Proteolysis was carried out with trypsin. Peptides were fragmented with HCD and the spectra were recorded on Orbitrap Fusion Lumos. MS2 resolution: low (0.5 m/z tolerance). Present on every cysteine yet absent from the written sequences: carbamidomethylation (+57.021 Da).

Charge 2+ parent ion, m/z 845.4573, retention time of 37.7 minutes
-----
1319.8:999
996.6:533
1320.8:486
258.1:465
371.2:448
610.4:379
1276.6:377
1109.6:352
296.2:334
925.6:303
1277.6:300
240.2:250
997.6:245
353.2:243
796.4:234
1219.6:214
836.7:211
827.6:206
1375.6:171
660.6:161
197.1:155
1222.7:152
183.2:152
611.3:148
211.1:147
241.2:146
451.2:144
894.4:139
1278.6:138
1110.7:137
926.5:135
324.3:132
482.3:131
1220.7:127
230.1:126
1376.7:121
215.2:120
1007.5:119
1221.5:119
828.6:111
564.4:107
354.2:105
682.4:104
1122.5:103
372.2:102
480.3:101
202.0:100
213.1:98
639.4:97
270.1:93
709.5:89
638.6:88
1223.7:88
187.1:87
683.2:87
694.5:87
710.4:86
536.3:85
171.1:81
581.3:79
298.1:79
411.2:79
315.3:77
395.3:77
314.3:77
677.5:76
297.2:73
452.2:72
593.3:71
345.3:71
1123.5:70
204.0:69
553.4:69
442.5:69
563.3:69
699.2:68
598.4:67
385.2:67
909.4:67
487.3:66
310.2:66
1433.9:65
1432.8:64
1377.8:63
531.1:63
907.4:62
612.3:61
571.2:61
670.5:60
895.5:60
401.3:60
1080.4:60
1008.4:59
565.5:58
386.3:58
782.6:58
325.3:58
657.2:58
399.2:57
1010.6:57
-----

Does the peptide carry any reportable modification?
Nope.

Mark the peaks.
1319.8: y12+
996.6: y9+
1320.8: y12+ iso1
258.1: b2+
371.2: b3+
610.4: y5+
1109.6: y10+
925.6: y8+
240.2: b2-H2O+
997.6: y9+ iso1
353.2: b3-H2O+
796.4: y7+
836.7: precursor-H2O++
660.6: y12++
1222.7: y11+
611.3: y5+ iso1
451.2: b4-NH3+
894.4: b8+
1110.7: y10+ iso1
926.5: y8+ iso1
482.3: y4+
230.1: a2+
564.4: b5-NH3+
372.2: b3+ iso1
709.5: y6+
1223.7: y11+ iso1
694.5: b6+
581.3: b5+
411.2: y3+
677.5: b6-NH3+
593.3: y5-NH3+
553.4: a5+
563.3: b5-H2O+
310.2: y2+
1433.9: y13+ iso1
1432.8: y13+
907.4: y8-H2O+
895.5: b8+ iso1

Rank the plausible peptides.
QELPLLAESVQATYK, very high, 99%

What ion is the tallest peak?
That peak, m/z 1319.8, is y12+: the last 12 residues (PLLAESVQATYK), charge 1+.

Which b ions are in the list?
b2, b3, b5, b6 and b8.